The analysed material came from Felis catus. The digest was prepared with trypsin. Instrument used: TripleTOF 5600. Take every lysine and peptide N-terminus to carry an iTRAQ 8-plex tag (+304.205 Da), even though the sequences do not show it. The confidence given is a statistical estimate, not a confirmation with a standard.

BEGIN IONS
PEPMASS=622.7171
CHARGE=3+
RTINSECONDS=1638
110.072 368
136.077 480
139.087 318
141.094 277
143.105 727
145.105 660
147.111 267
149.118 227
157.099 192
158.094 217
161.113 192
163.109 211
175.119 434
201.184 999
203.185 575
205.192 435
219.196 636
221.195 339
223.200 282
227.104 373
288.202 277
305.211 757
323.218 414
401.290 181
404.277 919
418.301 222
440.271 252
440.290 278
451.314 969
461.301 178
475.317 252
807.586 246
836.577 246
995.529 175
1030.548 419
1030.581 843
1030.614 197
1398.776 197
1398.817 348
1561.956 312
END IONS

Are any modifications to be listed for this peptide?
No.

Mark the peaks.
175.119 y1 +R, 288.202 y2 +L, 401.290 y3 +I, 1030.581 y8, 404.277 b1 +V, 836.577 b2 +K, 158.094 y1-NH3, 305.211 whole tag

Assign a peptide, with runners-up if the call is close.
VKPQFQEILR
Estimated probability: 99%
Could also be: -